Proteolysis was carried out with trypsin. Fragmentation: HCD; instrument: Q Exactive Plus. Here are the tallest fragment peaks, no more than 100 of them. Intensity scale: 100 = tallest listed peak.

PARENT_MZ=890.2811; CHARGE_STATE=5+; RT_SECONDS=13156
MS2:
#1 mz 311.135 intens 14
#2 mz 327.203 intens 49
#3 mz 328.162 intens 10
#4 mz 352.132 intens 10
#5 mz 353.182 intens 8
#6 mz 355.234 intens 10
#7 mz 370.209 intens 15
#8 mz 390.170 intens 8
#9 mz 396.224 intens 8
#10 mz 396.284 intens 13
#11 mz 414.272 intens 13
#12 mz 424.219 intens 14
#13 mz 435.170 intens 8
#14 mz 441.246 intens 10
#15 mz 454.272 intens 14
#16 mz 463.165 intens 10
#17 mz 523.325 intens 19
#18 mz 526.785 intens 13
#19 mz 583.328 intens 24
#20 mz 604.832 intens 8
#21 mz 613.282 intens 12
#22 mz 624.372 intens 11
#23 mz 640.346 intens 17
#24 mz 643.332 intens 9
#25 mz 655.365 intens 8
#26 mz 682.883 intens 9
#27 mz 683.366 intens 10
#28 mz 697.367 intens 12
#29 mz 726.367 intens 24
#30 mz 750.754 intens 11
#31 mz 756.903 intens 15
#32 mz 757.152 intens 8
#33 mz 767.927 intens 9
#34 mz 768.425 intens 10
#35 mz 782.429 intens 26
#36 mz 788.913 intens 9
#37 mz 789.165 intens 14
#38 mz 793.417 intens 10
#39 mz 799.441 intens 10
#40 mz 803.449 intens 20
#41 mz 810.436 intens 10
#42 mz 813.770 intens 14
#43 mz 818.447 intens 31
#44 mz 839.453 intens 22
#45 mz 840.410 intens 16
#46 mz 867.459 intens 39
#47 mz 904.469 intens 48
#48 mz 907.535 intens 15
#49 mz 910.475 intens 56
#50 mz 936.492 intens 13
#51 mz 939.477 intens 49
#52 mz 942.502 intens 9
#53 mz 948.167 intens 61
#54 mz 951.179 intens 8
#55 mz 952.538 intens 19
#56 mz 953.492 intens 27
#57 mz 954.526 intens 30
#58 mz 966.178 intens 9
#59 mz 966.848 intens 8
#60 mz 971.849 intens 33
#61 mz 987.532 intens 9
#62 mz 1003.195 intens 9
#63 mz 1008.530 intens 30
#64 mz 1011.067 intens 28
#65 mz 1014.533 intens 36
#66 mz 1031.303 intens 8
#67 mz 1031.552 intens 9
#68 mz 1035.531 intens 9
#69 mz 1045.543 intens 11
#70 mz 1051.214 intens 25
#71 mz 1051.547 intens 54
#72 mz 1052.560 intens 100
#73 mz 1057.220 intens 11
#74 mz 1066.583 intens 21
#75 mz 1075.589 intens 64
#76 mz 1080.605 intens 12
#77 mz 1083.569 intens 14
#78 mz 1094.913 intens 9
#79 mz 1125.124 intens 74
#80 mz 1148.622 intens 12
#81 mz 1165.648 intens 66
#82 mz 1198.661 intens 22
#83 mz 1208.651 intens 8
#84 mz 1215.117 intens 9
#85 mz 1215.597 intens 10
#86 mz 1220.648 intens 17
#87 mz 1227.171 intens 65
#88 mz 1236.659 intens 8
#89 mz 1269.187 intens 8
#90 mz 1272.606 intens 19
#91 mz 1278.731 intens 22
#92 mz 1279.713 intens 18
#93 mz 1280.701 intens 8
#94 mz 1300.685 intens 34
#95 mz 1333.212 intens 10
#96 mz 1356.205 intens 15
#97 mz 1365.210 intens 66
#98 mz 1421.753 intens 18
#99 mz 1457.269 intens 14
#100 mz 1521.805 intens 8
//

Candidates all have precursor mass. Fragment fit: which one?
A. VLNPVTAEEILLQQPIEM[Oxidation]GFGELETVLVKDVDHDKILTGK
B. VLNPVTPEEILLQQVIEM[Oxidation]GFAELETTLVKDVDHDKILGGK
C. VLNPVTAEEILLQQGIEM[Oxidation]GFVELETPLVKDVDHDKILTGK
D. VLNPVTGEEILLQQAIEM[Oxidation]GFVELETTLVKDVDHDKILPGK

Best fit: D

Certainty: almost certain, 99%
Fragment assignments: b10 at 1052.560 | y20++ at 1125.124 | b11 at 1165.648 | y24++ at 1365.210 | y22++ at 1227.171 | y19++ at 1075.589 | y25+++ at 948.167 | y24+++ at 910.475 | b9 at 939.477 | b3 at 327.203 | y23+++ at 867.459 | y27+++ at 1014.533 | y23++ at 1300.685 | y26+++ at 971.849 | y22+++ at 818.447 | y17++ at 954.526 | y18++ at 1011.067 | y21++ at 1198.661 | b12 at 1278.731 | y19-H2O++ at 1066.583 | b5 at 523.325 | y25++ at 1421.753 | internal-LQQ at 370.209 | y8 at 907.535 | y24-H2O++ at 1356.205 | y26++ at 1457.269 | y8++ at 454.272 | y4 at 414.272 | b11-NH3 at 1148.622 | internal-PVTGEE at 613.282 | y28+++ at 1057.220 | b6 at 624.372 | y21+++ at 799.441 | b8-NH3 at 793.417 | y24-CH4SO++ at 1333.212 | internal-QQA at 328.162 | internal-LQQA at 441.246 | internal-M[Oxidation]GF at 352.132 | internal-LLQ at 355.234 | b8 at 810.436 | b10-NH3 at 1035.531 | y12++ at 682.883 | y29+++ at 1094.913 | internal-IEM[Oxidation] at 390.170 | y11 at 1236.659